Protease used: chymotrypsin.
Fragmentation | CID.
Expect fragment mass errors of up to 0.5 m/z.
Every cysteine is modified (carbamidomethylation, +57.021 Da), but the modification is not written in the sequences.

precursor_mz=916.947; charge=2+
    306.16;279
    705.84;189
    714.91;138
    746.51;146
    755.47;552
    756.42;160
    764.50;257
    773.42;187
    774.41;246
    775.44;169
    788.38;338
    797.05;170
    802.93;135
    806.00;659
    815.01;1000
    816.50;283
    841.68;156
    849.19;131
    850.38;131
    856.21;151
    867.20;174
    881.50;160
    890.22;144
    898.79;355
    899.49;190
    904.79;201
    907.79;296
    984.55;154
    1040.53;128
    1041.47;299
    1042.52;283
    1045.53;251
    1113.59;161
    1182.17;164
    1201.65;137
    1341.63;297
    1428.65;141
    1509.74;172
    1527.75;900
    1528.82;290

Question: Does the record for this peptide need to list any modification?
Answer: Nope.

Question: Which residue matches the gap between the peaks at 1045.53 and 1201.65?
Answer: The match is arginine (R): gap 156.12, residue mass 156.10.

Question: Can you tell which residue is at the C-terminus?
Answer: Tryptophan, W.

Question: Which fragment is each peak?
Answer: y2 +TW = 306.16; y9 = 1045.53; y10 +R = 1201.65; b7 = 788.38; b9 +PV = 984.55; b10 +E = 1113.59; b12 +DL = 1341.63; b13 +S = 1428.65; b13++ = 714.91; b14 +V = 1527.75; b14++ = 764.50; b15++ +T = 815.01; b14-H2O = 1509.74; b14-H2O++ = 755.47; b15-H2O++ = 806.00; precursor-H2O++ = 907.79; b14 isotope = 1528.82

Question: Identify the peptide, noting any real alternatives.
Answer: ECIASARPVEDLSVTW
Chance of being right: 0.99

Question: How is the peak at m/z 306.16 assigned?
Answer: Ion y2 is the peak at m/z 306.16: the last 2 residues (TW), charge 1+.